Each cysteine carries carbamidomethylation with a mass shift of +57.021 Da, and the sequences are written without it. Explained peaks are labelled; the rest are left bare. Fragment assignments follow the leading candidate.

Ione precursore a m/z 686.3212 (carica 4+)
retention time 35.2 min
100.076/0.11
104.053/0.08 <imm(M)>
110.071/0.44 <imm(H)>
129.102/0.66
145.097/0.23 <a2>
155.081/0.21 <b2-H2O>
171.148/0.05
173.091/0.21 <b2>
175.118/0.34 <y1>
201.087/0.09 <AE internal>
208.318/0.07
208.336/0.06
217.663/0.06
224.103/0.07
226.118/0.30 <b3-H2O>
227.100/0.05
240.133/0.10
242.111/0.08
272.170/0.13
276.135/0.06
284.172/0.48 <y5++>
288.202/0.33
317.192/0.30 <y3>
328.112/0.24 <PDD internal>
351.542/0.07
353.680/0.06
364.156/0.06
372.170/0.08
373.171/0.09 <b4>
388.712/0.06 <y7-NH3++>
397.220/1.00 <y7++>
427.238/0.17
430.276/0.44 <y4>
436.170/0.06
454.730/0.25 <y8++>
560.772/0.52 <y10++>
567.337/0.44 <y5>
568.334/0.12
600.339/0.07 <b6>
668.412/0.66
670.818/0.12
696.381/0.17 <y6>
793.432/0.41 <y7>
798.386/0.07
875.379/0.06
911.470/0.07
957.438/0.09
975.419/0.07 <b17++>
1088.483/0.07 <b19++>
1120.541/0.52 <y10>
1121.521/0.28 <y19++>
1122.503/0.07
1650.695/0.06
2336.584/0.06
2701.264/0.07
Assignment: ATAEKVNQDM(ox)CMKVPDDPEHLAAR
Chance of being right: 50%
Close rivals: ATAEKVNQDMCM(ox)KVPDDPEHLAAR, 45%

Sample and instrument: Taxon: Homo sapiens. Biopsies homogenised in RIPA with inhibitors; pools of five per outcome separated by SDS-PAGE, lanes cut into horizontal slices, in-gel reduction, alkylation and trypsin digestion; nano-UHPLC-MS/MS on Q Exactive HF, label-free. Experimental condition: run type: fraction series; material: kidney cortex biopsy, pooled; fraction: gel slice 16. Protease: trypsin. The instrument in this experiment was Q Exactive HF.